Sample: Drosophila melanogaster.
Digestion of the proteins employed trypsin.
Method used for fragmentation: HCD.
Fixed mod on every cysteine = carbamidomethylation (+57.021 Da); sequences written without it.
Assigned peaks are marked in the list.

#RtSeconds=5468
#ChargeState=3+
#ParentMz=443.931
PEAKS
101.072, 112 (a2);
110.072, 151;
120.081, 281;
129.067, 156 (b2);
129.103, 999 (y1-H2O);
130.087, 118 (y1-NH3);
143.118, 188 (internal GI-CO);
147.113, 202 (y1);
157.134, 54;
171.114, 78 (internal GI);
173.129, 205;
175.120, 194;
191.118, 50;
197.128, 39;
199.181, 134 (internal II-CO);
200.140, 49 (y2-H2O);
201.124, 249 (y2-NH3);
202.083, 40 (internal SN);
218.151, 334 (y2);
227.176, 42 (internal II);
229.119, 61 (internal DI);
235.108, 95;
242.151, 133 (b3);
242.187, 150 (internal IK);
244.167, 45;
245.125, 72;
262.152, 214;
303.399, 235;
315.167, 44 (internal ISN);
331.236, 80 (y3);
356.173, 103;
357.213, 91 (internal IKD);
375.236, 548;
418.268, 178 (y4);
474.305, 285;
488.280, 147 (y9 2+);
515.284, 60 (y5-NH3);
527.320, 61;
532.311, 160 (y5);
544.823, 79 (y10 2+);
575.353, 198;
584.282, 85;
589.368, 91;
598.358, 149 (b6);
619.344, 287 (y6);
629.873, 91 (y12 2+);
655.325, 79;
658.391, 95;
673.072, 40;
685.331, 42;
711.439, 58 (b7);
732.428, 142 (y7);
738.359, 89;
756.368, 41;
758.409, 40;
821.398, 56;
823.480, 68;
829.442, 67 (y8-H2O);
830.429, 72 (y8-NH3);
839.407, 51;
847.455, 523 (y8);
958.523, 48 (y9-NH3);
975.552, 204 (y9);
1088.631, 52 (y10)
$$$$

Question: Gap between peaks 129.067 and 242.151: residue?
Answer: With a residue mass of 113.084, leucine or isoleucine (L/I) matches the gap of 113.084.

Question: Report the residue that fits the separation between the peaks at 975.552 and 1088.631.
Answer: The difference is 113.079, which corresponds to leucine or isoleucine (L/I), residue mass 113.084.

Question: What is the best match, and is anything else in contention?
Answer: AGIIKDISNSIAK (confidence 0.99)

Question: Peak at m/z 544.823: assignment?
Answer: The m/z 544.823 peak is y10 2+, meaning the last 10 residues (IKDISNSIAK), charge 2+.

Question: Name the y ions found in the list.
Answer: y1, y2, y3, y4, y5, y6, y7, y8, y9, y10 and y12.